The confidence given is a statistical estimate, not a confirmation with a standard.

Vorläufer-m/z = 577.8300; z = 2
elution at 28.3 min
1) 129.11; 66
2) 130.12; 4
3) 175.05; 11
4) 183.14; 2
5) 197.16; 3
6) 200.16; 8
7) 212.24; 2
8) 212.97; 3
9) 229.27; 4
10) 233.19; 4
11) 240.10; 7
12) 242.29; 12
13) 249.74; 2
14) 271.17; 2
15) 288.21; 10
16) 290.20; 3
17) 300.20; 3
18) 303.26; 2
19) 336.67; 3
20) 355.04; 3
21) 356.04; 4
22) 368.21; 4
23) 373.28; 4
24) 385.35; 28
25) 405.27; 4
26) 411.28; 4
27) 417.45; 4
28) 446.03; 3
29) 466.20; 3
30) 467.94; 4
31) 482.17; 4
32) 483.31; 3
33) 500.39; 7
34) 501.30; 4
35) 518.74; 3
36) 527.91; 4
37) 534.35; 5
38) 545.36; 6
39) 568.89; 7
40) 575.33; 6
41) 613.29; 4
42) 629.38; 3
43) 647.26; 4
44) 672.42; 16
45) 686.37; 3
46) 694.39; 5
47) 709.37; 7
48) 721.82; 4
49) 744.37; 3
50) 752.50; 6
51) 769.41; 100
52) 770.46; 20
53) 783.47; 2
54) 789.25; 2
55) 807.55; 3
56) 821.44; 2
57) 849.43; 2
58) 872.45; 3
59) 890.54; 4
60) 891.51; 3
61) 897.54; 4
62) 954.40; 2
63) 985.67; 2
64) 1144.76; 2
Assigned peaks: 175.05 [y1], 288.21 [y2], 575.33 [y5], 672.42 [y6], 336.67 [y6(2+)], 769.41 [y7], 385.35 [y7(2+)], 897.54 [y8], 483.31 [b5], 242.29 [b5(2+)], 271.17 [y2-NH3], 240.10 [b3-H2O], 368.21 [b4-H2O], 466.20 [b5-NH3], 849.43 [b9-H2O], 770.46 [y7 iso1]
Interpretation: GSLKPPSAELR
Estimated probability: 99%
Mods: none
Error: -0.1 ppm
Cleavages seen: 6 of 10

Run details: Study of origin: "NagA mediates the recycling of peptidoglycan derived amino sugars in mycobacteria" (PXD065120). The sample was taken from Mycolicibacterium smegmatis. Cells grown in 7H9 to OD600 0.8, lysed by lysozyme, bead-beating and sonication; proteins run briefly on SDS-PAGE, in-gel trypsin digestion; nanoLC on Orbitrap Fusion, HCD, label-free. Recorded for this sample: material: whole cells; medium: Middlebrook 7H9; time: mid-exponential phase (OD600 0.8); genotype: wild type. The digesting enzyme was trypsin. The measurements were made on Orbitrap Fusion. Fragment m/z values are accurate only to about 0.5.